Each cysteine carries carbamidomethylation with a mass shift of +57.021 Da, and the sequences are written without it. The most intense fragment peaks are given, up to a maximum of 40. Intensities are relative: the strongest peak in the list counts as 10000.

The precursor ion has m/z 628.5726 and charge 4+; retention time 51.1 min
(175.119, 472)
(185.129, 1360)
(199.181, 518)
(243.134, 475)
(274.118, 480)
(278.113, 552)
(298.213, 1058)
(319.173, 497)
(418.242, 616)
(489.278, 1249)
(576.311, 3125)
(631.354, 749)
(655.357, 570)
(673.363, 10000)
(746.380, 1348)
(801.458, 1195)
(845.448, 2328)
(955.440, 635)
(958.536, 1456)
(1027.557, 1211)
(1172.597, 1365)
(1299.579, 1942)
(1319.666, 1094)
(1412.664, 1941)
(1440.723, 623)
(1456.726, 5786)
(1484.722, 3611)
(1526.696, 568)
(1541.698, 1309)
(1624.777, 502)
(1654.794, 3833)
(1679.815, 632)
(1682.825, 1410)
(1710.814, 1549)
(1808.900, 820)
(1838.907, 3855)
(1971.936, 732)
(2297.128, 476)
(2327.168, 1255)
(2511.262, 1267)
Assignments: y1 +R (175.119) | y3 +GS (319.173) | y4 +V (418.242) | y5 +A (489.278) | y6 +S (576.311) | y7 +P (673.363) | y8 +K (801.458) | y10 +PE (1027.557) | b2 +AI (185.129) | b3 +L (298.213) | b13 (1484.722) | b15 +PE (1710.814) | b16 +K (1838.907) | y7-18 (655.357) | a13 (1456.726) | a15 (1682.825) | precursor (2511.262)
Possible peptides:
1. AILELPQSPNVFHPEKPSAVGSR plus a calcium ion in place of two protons (+37.947 Da), site not determined: 40%
2. another sequence or form: 60%
Precursor neutral mass: 2510.261 Da

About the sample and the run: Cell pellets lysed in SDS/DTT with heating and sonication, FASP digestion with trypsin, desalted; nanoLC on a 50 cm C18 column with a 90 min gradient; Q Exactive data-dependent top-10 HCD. Sample details: organism: Treponema phagedenis; material: cell pellet. The peptides come from proteins digested with trypsin. Measured on Q Exactive.